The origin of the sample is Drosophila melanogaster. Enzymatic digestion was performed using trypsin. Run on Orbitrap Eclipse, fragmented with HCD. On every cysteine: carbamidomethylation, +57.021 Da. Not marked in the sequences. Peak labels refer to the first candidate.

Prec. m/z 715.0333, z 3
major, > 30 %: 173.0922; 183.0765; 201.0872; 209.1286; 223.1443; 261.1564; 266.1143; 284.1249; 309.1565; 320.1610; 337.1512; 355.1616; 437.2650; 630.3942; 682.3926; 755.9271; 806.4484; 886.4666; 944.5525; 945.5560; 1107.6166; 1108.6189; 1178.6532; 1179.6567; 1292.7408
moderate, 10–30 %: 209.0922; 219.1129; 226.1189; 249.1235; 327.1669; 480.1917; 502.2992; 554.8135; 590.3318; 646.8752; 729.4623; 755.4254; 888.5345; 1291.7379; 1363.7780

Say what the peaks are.
261.1564 (y2 +NK); 502.2992 (y4 +QI); 630.3942 (y5 +K); 729.4623 (y6 +V); 944.5525 (y9 +GSA); 1107.6166 (y10 +Y); 1178.6532 (y11 +A); 1291.7379 (y12 +L); 755.4254 (y14++ +FA); 201.0872 (b2 +EA); 183.0765 (b2-H2O); 284.1249 (b3-H2O); 355.1616 (b4-H2O); 173.0922 (a2); 219.1129 (int FA); 249.1235 (int TF); 320.1610 (int TFA); 480.1917 (int ACTF); 945.5560 (y9 isotope); 1108.6189 (y10 isotope)

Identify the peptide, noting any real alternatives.
#1 EATACTFALAYGSAVKQINK 0.99

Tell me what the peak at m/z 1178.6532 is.
That's y11 at m/z 1178.6532, in other words the last 11 residues (AYGSAVKQINK), charge 1+.

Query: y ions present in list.
y2, y4, y5, y6, y9, y10, y11, y12 and y14.